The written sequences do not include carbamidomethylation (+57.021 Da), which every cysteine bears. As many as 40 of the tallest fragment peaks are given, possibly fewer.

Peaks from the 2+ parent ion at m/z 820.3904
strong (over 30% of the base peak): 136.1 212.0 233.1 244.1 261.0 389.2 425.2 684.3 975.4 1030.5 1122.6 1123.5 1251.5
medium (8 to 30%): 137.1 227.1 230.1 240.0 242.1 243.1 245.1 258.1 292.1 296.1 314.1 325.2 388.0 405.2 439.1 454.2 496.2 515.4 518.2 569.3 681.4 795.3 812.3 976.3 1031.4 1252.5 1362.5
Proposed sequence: FLQEFYQDDELGK[Label:13C(6)15N(2)] (firm, 99%)
Monoisotopic mass: 1638.7657 Da | Precursor mass error: +0.3 ppm | From protein: DNA replication licensing factor MCM7 (MCM7, P33993) | Position in protein: 16-28
Interpreted peaks: immonium Y at 136.1, y2 at 212.0, a2 at 233.1, b2 at 261.0, y3 at 325.2, b3 at 389.2, y4 at 454.2, b4 at 518.2, y5 at 569.3, y11-H2O²⁺ at 681.4, y6 at 684.3, y7-NH3 at 795.3, y7 at 812.3, y8 at 975.4, y8 13C at 976.3, y9 at 1122.6, y9 13C at 1123.5, y10 at 1251.5, y10 13C at 1252.5, y11-NH3 at 1362.5

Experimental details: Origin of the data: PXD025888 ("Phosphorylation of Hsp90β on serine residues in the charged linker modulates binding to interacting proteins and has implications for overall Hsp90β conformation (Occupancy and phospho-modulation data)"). Taxon: Homo sapiens. Acquisition was done on Orbitrap Fusion. MS2 resolution: low (0.5 m/z tolerance).